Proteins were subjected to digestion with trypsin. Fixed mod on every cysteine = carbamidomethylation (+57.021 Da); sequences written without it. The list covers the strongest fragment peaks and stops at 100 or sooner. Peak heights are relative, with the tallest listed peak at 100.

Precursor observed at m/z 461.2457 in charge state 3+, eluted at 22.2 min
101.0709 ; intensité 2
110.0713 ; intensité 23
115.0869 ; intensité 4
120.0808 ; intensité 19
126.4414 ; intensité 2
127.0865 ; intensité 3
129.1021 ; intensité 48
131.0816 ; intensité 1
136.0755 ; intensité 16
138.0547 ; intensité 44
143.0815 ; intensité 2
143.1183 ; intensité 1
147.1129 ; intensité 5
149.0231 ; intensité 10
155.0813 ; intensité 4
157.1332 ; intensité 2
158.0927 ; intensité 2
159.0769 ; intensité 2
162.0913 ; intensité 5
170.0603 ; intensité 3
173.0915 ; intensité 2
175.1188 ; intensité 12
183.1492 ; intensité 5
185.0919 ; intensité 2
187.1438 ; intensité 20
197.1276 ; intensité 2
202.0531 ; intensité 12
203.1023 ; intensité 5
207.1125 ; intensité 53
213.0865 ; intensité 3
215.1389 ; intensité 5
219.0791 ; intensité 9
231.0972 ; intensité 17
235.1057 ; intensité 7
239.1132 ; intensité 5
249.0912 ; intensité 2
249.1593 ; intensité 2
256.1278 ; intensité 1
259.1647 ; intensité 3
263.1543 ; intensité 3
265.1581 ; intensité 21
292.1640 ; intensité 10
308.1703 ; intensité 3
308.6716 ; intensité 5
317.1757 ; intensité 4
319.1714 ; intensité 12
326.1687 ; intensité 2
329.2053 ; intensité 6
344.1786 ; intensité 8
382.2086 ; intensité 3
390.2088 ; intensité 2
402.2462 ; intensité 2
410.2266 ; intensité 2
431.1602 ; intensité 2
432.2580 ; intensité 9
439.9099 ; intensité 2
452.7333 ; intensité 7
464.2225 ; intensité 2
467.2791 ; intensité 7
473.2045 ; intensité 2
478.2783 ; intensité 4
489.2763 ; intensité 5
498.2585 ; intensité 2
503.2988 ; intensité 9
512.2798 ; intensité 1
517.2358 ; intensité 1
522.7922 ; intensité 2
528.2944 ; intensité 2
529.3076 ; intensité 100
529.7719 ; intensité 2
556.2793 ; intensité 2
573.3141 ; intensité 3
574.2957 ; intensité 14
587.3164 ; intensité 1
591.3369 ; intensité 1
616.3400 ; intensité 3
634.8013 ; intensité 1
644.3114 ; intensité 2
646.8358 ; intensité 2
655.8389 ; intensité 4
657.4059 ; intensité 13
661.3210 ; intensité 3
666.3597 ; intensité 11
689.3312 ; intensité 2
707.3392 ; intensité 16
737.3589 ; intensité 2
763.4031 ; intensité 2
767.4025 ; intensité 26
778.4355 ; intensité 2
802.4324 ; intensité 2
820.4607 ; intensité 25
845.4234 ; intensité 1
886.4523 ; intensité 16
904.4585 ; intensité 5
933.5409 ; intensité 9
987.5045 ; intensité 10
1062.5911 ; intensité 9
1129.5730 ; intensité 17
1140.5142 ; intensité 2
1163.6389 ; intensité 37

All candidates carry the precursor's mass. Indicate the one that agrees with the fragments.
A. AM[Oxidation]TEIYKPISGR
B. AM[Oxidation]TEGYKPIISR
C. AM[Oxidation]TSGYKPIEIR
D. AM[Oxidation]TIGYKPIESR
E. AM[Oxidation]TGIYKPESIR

Answer A: AM[Oxidation]TEIYKPISGR. Totals of matched b and y ions: 14 for A, 7 for B, 5 for C, 5 for D and 6 for E.

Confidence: strong, 90%
Peak annotations: 175.1188 y1, 319.1714 y3, 432.2580 y4, 529.3076 y5, 265.1581 y5^2, 657.4059 y6, 329.2053 y6^2, 820.4607 y7, 933.5409 y8, 467.2791 y8^2, 1062.5911 y9, 1163.6389 y10, 655.8389 y11^2, 219.0791 b2, 158.0927 y1-17, 512.2798 y5-17, 522.7922 y9-18^2, 573.3141 y10-18^2, 646.8358 y11-18^2, 155.0813 b2-64, 256.1278 b3-64, 431.1602 b4-18, 661.3210 b6-64, 439.9099 parent-64^3, 326.1687 int TEI-18, 344.1786 int TEI, 136.0755 imm Y
Probable co-eluting peptide: SFAATHTYLSQR, 3+, precursor 461.23. Ions: 235.1057 b2, 390.2088 y3, 666.3597 y5, 767.4025 y6, 904.4585 y7